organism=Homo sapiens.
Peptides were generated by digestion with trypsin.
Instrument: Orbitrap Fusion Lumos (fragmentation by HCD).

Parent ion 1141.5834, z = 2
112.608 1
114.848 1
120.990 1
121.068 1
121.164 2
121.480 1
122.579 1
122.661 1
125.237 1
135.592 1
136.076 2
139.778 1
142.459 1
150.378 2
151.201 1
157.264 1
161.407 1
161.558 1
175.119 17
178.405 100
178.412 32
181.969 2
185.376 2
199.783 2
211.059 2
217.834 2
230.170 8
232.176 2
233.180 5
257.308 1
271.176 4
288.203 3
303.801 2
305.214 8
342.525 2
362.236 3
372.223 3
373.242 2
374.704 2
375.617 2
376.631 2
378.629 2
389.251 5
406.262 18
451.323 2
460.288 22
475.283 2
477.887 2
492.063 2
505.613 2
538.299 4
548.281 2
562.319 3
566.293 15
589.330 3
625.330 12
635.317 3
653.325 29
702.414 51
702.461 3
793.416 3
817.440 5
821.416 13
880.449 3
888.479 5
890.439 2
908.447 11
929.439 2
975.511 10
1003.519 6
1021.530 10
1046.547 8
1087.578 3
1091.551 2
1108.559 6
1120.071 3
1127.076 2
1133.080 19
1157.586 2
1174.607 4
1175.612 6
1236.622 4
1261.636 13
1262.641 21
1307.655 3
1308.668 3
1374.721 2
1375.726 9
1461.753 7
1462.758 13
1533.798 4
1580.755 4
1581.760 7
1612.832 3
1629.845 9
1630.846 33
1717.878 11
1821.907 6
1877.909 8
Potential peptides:
1. (tmtpro)-TC(cam)SPASLSQASADLEATLR, confident, 99%
Elemental formula: C88[13C]7H161N25[15N]2O35S | Precursor mass error: -1.0 ppm | Backbone bonds with an ion: 17 of 18 | Measured neutral mass: 2281.152 Da
What each peak is:
175.119 → y1
271.176 → y2-NH3
288.203 → y2
305.214 → cleaved tag
372.223 → y3-NH3
389.251 → y3
406.262 → b1
460.288 → y4
538.299 → a2
548.281 → b2-H2O
566.293 → b2
589.330 → y5
625.330 → a3
635.317 → b3-H2O
653.325 → b3
702.414 → y6
793.416 → a5
817.440 → y7
821.416 → b5
880.449 → a6
888.479 → y8
890.439 → b6-H2O
908.447 → b6
975.511 → y9
1003.519 → b7-H2O
1021.530 → b7
1046.547 → y10
1108.559 → b8
1133.080 → prec-NH3^2+
1157.586 → y11-NH3
1174.607 → y11
1175.612 → y11 isotope
1236.622 → b9
1261.636 → y12
1307.655 → b10
1308.668 → b10 isotope
1374.721 → y13
1461.753 → y14
1580.755 → b13
1581.760 → b13 isotope
1629.845 → y16